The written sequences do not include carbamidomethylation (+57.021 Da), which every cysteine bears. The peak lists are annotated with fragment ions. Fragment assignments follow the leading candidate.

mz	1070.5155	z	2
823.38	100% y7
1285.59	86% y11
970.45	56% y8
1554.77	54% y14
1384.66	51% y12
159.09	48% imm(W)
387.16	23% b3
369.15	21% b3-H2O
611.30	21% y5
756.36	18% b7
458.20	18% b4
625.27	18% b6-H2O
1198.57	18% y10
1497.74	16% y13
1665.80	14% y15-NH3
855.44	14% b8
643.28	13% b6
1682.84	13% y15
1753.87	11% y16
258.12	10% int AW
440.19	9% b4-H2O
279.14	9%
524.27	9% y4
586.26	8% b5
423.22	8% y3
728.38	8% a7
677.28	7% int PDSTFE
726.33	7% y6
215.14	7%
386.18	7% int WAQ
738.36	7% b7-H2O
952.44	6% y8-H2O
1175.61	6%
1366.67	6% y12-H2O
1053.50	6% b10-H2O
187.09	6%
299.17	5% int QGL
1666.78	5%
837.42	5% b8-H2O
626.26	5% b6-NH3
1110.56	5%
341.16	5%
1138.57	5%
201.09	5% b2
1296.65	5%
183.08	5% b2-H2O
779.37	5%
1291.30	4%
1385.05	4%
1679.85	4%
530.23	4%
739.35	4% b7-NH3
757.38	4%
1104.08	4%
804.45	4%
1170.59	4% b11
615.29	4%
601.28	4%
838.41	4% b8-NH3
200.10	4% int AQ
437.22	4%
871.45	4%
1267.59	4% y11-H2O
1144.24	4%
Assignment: EAWAQGLVSEVFPDSTFEK (0.99)
Mods: none; Formula: C98H142N22O32; Calculated monoisotopic mass: 2139.0161 Da; Intensity explained: 88%; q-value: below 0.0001; Neutral mass: 2139.016 Da; Stretches of unproven order: E1-A2, E10-V11, F17-K19

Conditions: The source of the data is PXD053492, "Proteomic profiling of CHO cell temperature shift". Origin (species): Cricetulus griseus. The study asks how lowering culture temperature changes the proteome of a monoclonal antibody-producing CHO-K1 cell line. Shake-flask cultures were grown at 37 °C, and after 48 h some flasks were shifted to 31 °C while the others stayed at 37 °C. Cells were sampled for label-free LC-MS/MS proteomics. Conditions of this sample: strain: CHO-K1 (monoclonal antibody producing); material: cells; medium: SFM-II; treatment: 37 °C (no shift). The digestion used trypsin. Mass spectrometer Orbitrap Eclipse, fragmentation HCD.